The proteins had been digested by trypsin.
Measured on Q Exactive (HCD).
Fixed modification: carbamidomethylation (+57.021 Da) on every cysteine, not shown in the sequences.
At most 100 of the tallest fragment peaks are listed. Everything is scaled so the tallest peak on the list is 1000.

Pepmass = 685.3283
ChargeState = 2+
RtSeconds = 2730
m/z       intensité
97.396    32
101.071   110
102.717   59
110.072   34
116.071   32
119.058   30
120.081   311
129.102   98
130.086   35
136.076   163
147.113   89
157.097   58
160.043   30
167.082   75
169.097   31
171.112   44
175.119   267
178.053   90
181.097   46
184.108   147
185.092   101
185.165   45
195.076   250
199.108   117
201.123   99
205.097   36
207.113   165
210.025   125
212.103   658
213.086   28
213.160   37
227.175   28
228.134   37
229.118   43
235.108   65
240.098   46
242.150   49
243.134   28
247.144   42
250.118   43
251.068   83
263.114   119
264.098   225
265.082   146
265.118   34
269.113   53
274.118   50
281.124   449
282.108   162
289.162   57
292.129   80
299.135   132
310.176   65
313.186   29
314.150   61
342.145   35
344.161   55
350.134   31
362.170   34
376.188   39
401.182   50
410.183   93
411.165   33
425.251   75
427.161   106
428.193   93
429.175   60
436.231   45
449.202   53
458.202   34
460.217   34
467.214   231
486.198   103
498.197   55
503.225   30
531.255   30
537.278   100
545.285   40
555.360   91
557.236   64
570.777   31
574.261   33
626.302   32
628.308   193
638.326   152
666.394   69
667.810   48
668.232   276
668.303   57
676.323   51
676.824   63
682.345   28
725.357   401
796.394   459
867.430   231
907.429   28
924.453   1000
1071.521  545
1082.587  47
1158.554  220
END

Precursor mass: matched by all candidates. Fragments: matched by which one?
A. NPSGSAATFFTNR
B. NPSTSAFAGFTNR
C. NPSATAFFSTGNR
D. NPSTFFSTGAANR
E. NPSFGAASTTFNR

Chosen: E (NPSFGAASTTFNR).

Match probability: 0.99
Fragment matches: 120.08 immonium F | 157.10 int. PS-CO | 167.08 int. PS-H2O | 175.12 y1 | 184.11 a2 | 185.09 int. PS | 195.08 b2-NH3 | 205.10 int. FG | 207.11 int. SF-CO | 212.10 b2 | 235.11 int. SF | 274.12 int. SFG-H2O | 281.12 b3-H2O | 282.11 b3-NH3 | 289.16 y2 | 292.13 int. SFG | 299.14 b3 | 428.19 b4-H2O | 429.18 b4-NH3 | 436.23 y3 | 460.22 int. PSFGA | 486.20 b5-NH3 | 503.23 b5 | 531.26 int. PSFGAA | 537.28 y4 | 557.24 b6-NH3 | 570.78 y11-H2O++ | 574.26 b6 | 628.31 y12++ | 638.33 y5 | 676.32 prec-H2O++ | 676.82 prec-H2O++ 13C | 725.36 y6 | 796.39 y7 | 867.43 y8 | 907.43 y9-NH3 | 924.45 y9 | 1071.52 y10 | 1158.55 y11